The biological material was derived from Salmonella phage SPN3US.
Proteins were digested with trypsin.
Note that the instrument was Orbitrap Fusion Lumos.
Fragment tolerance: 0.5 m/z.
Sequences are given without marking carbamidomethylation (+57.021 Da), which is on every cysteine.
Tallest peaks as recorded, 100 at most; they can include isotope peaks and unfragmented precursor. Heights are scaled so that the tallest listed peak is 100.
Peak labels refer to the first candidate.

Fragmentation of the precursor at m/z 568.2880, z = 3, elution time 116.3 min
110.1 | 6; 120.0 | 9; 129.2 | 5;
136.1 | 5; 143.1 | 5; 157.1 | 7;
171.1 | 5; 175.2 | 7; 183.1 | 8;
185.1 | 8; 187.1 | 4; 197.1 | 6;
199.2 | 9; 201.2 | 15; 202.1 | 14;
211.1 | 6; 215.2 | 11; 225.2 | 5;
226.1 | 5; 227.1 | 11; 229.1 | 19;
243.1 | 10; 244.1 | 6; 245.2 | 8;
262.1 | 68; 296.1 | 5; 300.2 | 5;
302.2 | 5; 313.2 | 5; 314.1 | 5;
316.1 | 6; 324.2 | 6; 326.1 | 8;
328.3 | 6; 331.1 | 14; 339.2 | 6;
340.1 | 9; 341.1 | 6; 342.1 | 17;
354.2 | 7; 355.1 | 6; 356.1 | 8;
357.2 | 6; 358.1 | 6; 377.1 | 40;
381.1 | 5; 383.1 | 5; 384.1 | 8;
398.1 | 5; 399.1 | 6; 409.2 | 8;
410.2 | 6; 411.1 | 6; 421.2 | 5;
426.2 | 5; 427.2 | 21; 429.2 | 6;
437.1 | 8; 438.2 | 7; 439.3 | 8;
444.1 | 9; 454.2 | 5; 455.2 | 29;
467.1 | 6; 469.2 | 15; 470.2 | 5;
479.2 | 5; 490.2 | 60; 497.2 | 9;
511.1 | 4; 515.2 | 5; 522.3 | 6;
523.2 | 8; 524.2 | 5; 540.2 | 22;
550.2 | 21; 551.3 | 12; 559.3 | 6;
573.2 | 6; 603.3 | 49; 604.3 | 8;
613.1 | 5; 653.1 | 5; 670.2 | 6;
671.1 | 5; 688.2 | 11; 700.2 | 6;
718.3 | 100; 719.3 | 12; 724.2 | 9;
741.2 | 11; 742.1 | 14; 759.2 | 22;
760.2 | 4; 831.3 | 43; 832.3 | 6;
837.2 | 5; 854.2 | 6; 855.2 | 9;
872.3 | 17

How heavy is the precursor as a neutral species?
Taking the proton mass 1.00728 off the m/z and then multiplying by 3 gives 1701.842 Da.

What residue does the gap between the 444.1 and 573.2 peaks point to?
The residue matching the gap of 129.1 is glutamate (E), residue mass 129.0.

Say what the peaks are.
718.3 is y6+ | 262.1 is y2+ | 490.2 is y4+ | 603.3 is y5+ | 831.3 is y7+ | 377.1 is y3+ | 759.2 is b7+ | 872.3 is b8+ | 331.1 is b3+ | 719.3 is y6+ isotope | 741.2 is b7-H2O+ | 688.2 is b6+ | 444.1 is b4+ | 604.3 is y5+ isotope | 573.2 is b5+ | 700.2 is y6-H2O+ | 832.3 is y7+ isotope | 670.2 is b6-H2O+ | 760.2 is b7+ isotope

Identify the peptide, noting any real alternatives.
SNELEDALLDLLDSR 99%

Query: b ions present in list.
b3, b4, b5, b6, b7 and b8.

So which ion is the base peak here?
m/z 718.3 = y6+; the last 6 residues (DLLDSR), charge 1+.

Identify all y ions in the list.
y2, y3, y4, y5, y6 and y7.